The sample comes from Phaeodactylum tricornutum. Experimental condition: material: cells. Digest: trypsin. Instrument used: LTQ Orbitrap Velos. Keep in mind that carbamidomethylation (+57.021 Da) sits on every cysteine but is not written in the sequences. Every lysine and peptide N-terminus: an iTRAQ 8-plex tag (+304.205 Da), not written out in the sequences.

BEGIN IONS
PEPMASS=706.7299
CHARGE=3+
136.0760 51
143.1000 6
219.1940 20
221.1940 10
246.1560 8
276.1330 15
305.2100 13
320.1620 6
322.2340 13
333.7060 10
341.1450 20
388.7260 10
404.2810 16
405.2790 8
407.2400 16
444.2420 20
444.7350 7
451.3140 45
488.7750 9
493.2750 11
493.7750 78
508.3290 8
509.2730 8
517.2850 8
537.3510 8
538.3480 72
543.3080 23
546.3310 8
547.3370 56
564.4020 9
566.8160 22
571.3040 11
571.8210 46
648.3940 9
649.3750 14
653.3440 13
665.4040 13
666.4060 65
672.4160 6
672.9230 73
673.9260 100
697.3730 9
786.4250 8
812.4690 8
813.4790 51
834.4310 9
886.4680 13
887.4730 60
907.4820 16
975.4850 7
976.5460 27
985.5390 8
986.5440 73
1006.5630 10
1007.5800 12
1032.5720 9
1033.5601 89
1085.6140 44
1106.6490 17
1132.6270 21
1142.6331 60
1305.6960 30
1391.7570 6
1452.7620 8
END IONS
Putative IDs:
1) EIPDQVVGYFQSK (secure)
Calculated monoisotopic mass: 2117.1618 Da | Mass error: +2.8 ppm | Matched intensity: 58% | From protein: VWFA domain-containing protein (PTTT1_LOCUS27084, A0A8J9TED1) | Residues: 230-242 | Neutral mass: 2117.168 Da | Residues the ladder does not order: E1-I2, P3-Q5
Assignments:
136.0760,imm Y
276.1330,internal FQ
305.2100,cleaved tag
320.1620,internal VGY
333.7060,y3^2+
341.1450,internal PDQ
407.2400,y4^2+
451.3140,y1
488.7750,y5^2+
517.2850,y6^2+
538.3480,y2
547.3370,b2
566.8160,y7^2+
648.3940,y3-H2O
649.3750,y3-NH3
666.4060,y3
786.4250,y11^2+
813.4790,y4
887.4730,b5
976.5460,y5
986.5440,b6
1033.5601,y6
1085.6140,b7
1132.6270,y7
1142.6331,b8
1305.6960,b9
1452.7620,b10